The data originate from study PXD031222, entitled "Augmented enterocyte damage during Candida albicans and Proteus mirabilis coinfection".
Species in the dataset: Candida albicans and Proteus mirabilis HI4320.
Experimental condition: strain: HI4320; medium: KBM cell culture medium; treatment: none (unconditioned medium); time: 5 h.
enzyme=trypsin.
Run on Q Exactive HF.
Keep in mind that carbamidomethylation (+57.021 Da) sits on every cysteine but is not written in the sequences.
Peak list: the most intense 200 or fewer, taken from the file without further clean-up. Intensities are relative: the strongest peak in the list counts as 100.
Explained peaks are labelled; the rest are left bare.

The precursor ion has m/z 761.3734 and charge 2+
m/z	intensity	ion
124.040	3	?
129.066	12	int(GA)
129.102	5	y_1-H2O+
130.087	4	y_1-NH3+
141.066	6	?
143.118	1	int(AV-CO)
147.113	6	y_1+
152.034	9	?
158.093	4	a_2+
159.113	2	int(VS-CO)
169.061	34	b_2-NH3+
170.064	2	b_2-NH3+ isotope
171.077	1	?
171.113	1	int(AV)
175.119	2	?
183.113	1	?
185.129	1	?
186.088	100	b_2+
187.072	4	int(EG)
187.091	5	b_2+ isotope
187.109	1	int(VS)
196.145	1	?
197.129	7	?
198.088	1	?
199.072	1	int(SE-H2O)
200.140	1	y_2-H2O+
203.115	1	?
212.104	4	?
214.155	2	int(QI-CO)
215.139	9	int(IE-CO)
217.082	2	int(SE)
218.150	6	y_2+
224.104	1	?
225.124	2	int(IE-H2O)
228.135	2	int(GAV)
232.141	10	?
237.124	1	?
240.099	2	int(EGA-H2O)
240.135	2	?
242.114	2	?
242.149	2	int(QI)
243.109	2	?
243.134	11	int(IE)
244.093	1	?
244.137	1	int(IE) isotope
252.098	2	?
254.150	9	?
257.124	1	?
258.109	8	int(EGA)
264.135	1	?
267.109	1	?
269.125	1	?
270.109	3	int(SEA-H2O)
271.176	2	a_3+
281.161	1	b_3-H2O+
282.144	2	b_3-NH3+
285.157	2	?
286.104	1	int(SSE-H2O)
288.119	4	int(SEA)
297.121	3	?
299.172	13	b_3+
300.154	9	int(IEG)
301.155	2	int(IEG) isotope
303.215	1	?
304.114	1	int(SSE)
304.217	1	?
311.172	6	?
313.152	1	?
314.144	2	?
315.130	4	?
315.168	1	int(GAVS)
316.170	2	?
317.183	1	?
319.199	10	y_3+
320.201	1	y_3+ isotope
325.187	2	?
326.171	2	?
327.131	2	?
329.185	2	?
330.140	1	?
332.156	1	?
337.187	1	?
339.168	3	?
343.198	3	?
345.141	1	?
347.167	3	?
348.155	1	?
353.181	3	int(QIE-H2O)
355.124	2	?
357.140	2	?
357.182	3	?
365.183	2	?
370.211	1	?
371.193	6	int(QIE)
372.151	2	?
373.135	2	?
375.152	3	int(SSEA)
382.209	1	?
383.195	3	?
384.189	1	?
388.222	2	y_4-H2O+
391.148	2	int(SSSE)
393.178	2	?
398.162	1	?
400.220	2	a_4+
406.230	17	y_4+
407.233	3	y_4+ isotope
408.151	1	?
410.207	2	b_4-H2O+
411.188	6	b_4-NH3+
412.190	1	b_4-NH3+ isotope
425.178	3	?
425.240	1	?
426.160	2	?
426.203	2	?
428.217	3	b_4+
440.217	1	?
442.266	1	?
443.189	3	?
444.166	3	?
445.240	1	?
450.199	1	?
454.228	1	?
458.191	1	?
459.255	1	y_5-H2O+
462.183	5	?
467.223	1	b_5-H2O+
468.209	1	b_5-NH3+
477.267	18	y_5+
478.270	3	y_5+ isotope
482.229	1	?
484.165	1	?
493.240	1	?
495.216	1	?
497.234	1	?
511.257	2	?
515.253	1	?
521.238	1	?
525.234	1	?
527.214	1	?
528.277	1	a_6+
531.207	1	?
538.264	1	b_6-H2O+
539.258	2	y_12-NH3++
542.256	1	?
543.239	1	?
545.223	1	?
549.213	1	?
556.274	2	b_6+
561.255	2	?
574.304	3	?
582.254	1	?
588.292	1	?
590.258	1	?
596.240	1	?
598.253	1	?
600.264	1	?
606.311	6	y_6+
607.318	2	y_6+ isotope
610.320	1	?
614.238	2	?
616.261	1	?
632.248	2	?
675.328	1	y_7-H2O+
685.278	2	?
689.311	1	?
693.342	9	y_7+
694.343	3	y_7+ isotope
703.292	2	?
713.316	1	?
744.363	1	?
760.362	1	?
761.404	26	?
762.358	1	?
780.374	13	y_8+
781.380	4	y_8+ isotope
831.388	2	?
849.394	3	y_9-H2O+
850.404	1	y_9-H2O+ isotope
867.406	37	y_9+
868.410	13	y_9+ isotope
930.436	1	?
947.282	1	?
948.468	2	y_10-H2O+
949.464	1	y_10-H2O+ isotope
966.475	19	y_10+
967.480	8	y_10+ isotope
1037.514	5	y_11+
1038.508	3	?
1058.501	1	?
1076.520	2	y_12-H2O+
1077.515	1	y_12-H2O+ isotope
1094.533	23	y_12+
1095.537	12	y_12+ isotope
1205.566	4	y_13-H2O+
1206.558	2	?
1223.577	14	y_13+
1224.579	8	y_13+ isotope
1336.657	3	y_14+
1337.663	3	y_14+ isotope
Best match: GQIEGAVSSSEASTAK, very strong
Modified residues: none; Formula: C61H104N18O27; Theoretical neutral mass: 1520.7318 Da; Share of listed intensity explained: 69%; Cleavages seen: 14 of 15; Organism: Proteus mirabilis; Residues the ladder does not order: G1-Q2